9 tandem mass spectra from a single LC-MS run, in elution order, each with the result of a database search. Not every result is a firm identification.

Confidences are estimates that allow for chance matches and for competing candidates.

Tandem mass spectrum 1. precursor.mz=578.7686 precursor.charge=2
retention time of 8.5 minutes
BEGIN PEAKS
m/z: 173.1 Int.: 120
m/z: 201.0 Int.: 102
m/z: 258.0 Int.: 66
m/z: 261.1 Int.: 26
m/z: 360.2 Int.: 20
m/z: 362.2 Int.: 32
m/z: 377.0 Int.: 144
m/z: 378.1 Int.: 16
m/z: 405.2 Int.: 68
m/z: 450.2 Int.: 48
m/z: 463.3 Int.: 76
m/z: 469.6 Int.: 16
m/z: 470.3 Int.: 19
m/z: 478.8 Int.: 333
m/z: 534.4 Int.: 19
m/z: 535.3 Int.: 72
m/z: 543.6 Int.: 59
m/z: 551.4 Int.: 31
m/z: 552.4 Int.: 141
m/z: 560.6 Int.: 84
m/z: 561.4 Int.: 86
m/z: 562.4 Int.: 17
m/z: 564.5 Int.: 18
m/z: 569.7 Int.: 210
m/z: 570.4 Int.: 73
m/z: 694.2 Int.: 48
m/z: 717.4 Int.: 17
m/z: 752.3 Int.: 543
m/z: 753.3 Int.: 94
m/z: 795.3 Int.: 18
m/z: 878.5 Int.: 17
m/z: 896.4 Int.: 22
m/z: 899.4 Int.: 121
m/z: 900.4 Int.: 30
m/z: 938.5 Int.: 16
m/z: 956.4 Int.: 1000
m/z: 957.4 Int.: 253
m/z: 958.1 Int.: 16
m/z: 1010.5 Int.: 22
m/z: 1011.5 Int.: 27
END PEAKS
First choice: no reliable match

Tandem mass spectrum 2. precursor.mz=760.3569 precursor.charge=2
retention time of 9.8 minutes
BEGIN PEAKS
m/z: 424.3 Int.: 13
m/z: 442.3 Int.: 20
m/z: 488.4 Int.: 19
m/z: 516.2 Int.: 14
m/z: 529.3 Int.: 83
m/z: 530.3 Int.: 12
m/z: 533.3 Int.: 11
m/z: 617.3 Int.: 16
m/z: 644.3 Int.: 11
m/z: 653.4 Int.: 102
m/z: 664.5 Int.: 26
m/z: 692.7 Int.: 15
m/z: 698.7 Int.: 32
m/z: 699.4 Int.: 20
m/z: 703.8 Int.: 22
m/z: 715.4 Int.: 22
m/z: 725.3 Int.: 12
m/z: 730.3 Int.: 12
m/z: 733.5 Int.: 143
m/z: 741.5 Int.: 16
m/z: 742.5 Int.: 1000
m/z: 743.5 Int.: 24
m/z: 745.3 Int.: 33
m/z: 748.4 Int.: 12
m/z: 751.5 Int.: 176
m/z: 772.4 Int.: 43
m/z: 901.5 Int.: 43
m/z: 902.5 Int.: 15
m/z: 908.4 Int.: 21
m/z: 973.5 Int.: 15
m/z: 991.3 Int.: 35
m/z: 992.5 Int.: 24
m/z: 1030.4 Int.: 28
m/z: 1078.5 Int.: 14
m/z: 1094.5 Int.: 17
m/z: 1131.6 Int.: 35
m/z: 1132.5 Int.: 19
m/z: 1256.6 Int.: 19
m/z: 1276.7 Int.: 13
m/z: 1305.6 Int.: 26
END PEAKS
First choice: ITC[Propionamide]TEEGWSPTPK, probability 90%
Fragment assignments:
y4 442.3
y5 529.3
y6 715.4
y7 772.4
y8 901.5
y9 1030.4
y10 1131.6
y11 1305.6
y11++ 653.4
y12++ 703.8
b8 991.3
b6-H2O 730.3
b8-H2O 973.5
precursor-H2O++ 751.5
y5 isotope 530.3
y8 isotope 902.5
b8 isotope 992.5
y10 isotope 1132.5

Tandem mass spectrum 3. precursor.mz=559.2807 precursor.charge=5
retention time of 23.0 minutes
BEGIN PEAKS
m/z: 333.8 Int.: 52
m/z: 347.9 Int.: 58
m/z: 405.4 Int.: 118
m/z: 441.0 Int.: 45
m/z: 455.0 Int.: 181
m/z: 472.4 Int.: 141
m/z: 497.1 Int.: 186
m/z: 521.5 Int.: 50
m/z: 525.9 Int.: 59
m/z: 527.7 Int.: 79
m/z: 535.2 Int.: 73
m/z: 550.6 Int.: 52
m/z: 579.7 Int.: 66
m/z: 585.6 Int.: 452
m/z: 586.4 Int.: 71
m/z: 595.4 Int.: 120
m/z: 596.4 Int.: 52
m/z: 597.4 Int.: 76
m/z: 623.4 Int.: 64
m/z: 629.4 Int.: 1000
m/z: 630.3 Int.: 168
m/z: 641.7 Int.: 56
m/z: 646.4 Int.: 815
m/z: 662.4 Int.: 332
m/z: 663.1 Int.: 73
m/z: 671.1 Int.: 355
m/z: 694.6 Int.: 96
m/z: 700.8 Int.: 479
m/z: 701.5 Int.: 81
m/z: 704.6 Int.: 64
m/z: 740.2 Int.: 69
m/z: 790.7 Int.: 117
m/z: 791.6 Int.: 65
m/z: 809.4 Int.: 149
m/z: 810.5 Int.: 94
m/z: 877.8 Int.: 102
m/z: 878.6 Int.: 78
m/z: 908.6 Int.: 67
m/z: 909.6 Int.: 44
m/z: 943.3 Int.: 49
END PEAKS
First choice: no reliable match

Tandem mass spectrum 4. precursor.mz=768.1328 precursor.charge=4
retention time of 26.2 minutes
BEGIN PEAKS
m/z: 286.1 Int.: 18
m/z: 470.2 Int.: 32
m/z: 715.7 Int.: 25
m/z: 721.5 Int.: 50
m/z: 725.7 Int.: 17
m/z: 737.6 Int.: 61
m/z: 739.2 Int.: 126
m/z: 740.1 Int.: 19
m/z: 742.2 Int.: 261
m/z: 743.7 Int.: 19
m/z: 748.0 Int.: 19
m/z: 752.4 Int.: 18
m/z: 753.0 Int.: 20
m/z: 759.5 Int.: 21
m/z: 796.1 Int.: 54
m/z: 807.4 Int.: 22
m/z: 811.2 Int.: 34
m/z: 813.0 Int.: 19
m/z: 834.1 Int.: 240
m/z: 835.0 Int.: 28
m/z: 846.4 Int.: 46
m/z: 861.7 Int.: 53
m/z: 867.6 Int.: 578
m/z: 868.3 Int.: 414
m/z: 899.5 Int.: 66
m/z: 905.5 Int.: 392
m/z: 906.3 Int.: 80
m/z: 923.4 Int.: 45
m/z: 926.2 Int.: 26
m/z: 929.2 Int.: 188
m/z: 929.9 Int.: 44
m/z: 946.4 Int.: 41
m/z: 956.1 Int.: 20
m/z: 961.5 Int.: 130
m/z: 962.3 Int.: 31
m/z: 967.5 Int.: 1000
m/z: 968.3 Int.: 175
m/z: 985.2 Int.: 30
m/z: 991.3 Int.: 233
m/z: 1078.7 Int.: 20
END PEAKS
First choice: VADALTNAVAH[Carbamidomethyl]VDDM[Oxidation]PNALSALSDLHAHK, probability 40% or [Carbamidomethyl]-VADALTNAVAHVDDM[Oxidation]PNALSALSDLHAHK, probability 15% or VADALTNAVAHVD[Carbamidomethyl]DM[Oxidation]PNALSALSDLHAHK, probability 10%
Fragment assignments (top candidate):
y7 807.4
y14++ 737.6
y15++ 811.2
y16++ 868.3
y17++ 926.2
y23+++ 834.1
y24+++ 867.6
y25+++ 905.5
y26+++ 929.2
y27+++ 967.5
b5 470.2
y20+++ or b8-NH3 739.2
y27-H2O+++ or y27-NH3+++ 961.5
y9 or y28+++ 991.3

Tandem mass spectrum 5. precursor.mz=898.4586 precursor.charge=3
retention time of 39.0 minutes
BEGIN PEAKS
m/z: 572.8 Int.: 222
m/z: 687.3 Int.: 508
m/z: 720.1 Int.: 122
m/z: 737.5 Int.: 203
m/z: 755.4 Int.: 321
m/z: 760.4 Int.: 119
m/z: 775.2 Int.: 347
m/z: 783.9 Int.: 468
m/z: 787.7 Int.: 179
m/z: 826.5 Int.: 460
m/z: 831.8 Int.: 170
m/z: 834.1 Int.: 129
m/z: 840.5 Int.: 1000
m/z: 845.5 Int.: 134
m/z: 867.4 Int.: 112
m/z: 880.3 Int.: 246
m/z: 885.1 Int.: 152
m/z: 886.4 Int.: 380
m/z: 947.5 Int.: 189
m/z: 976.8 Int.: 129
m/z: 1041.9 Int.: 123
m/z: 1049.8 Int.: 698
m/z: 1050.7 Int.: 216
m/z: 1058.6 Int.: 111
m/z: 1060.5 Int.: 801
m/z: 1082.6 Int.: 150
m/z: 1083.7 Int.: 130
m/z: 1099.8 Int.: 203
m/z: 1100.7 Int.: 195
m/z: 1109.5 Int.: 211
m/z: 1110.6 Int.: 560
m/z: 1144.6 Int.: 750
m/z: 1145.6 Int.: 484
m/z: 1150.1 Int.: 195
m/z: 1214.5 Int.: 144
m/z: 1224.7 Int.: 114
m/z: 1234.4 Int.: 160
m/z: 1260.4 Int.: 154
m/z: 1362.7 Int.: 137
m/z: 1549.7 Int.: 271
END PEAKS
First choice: FTQ[Deamidated]VTPTSLSAQWTPPNVQLTGYR, probability 40% or FTQVTPTSLSAQ[Deamidated]WTPPNVQLTGYR, probability 10%
Fragment assignments (top candidate):
y6 737.5
y10 1144.6
y10++ 572.8
y19++ 1058.6
y20++ 1109.5
b14 1549.7
b14++ 775.2
b20++ 1099.8
b23++ 1260.4
y19-H2O++ 1049.8
b8-H2O 845.5
y10 isotope 1145.6

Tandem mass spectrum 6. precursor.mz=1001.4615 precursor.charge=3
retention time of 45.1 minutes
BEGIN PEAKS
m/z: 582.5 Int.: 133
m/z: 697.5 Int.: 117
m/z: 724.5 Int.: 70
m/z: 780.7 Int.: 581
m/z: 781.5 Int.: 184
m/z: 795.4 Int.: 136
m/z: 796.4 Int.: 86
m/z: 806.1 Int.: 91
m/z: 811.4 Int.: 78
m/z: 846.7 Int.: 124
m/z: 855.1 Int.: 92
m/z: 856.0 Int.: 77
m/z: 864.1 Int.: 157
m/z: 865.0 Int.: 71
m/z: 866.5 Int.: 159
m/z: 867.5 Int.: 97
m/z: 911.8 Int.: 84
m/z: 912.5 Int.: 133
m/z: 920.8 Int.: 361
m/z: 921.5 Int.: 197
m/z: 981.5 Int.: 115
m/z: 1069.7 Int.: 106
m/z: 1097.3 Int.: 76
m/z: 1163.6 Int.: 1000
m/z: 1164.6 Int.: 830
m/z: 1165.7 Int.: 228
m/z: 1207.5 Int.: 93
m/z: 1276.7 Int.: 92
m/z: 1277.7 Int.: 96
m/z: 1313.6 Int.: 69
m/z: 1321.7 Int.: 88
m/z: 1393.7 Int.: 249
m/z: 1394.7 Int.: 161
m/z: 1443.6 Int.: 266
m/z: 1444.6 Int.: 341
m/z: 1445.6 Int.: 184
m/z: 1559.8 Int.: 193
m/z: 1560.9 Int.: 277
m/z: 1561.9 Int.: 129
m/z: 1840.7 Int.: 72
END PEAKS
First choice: SHC[Carbamidomethyl]IAE[Methyl]VE[Methyl]NDEMPADLPSLAADFVESK, probability 15% or SHC[Carbamidomethyl]IAE[Methyl]VENDE[Methyl]MPADLPSLAADFVESK, probability 10% or SHC[Carbamidomethyl]IAE[Methyl]VEND[Methyl]EMPADLPSLAADFVESK, probability 5%
Fragment assignments (top candidate):
y6 724.5
y7 795.4
y8 866.5
y11 1163.6
y11++ 582.5
y12 1276.7
y15 1559.8
y15++ 780.7
b7 811.4
b12 1443.6
b15++ 864.1
b16++ 920.8
b15-H2O++ 855.1
y7 isotope 796.4
y8 isotope 867.5
y11 isotope 1164.6

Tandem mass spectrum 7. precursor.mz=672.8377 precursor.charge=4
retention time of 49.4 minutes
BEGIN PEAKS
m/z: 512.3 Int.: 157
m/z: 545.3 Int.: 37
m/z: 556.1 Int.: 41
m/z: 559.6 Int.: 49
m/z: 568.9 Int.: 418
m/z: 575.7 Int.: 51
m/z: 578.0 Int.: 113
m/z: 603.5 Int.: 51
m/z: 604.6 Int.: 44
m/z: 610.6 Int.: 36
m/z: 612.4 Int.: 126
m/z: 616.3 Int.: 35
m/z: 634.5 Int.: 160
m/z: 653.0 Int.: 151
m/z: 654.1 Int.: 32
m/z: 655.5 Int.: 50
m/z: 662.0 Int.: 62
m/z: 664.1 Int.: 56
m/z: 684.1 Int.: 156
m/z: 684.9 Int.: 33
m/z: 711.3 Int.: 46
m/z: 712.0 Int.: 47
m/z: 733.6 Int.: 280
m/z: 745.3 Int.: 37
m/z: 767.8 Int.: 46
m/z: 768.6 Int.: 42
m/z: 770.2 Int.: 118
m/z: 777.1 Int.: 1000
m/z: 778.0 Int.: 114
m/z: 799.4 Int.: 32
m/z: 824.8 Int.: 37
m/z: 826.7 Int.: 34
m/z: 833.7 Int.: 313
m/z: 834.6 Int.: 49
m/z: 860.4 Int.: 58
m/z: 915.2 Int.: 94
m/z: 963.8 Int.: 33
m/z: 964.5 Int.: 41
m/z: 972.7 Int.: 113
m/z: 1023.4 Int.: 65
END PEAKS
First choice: RMPC[Carbamidomethyl]AEDYLSVVLNQLC[Propionamide]VLHEK, probability 70%
Fragment assignments:
y6 799.4
y9++ 578.0
y10++ 634.5
y11++ 684.1
y12++ 733.6
y13++ 777.1
y14++ 833.7
y15++ 915.2
y16++ 972.7
b4 545.3
b5 616.3
b6 745.3
b7 860.4
b9++ 568.9
b10++ 612.4
b11++ 662.0
b11-H2O++ 653.0

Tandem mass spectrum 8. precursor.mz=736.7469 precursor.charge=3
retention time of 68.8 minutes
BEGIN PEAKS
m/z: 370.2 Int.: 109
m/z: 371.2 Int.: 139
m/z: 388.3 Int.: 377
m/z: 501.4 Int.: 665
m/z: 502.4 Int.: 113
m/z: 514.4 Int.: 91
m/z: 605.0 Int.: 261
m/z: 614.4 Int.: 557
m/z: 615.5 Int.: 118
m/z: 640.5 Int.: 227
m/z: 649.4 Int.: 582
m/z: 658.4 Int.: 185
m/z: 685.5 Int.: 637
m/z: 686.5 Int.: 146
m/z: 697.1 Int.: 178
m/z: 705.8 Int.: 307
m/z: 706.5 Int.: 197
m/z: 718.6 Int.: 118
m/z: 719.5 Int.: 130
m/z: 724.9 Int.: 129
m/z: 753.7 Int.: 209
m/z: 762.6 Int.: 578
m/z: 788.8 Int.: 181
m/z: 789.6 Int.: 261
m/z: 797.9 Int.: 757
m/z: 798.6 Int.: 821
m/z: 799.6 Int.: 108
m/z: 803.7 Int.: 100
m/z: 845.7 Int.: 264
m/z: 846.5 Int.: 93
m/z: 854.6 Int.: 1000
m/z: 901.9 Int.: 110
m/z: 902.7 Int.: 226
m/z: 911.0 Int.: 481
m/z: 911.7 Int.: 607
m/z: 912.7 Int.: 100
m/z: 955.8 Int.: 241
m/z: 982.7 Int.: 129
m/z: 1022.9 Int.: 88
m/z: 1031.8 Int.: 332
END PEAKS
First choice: [Carbamidomethyl]-QLYNVEATSYALLALLQLK, probability 45% or QLYNVE[Carbamidomethyl]ATSYALLALLQLK, probability 20%
Fragment assignments (top candidate):
y3 388.3
y4 501.4
y5 614.4
y6 685.5
y7 798.6
y8 911.7
y9 982.7
y17++ 955.8
b11++ 649.4
b12++ 705.8
b13++ 762.6
b14++ 797.9
b15++ 854.6
b16++ 911.0
b18++ 1031.8
y3-H2O 370.2
y3-NH3 371.2
b5-NH3 658.4
b10-H2O++ 605.0
b11-H2O++ 640.5
b12-H2O++ 697.1
b15-H2O++ 845.7
y4 isotope 502.4
y5 isotope 615.5
y6 isotope 686.5
y7 isotope 799.6
y8 isotope 912.7

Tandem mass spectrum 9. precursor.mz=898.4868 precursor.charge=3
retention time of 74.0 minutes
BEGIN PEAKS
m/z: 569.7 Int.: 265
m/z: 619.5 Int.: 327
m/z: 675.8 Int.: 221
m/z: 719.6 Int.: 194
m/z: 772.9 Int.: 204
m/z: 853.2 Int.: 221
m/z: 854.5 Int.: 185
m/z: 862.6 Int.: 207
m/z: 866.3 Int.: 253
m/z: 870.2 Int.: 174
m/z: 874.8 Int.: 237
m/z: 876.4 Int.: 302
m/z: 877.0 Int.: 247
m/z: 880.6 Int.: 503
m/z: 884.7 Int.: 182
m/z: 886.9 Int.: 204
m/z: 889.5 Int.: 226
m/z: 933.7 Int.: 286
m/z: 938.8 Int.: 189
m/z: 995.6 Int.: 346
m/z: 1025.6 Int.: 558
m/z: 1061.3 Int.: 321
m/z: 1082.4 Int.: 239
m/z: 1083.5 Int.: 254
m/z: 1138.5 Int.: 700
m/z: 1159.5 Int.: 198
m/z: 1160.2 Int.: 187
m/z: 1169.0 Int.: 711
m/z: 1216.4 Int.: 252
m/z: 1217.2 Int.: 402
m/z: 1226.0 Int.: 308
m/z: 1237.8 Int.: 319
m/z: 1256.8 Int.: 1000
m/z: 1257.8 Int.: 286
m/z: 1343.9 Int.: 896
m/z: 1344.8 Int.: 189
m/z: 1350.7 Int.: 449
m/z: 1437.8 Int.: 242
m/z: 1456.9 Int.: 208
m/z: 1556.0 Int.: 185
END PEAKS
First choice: not identified

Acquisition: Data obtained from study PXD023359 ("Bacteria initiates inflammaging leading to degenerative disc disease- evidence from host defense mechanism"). Species sampled: Homo sapiens. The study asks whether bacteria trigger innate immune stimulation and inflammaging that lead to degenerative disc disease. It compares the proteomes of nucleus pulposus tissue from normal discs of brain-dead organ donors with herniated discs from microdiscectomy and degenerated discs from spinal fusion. Pulverised disc tissue was extracted with RIPA then 2% SDS buffer, precipitated, separated by SDS-PAGE and cut into gel bands, digested in-gel with trypsin, cleaned on C18, and analysed by LC-MS/MS on an LTQ Orbitrap Velos. Recorded for this sample: clinical group: degenerated disc. Protease for the digest: trypsin. MS2 spectra: CID, acquired on LTQ Orbitrap Velos. MS2 resolution: low (0.5 m/z tolerance).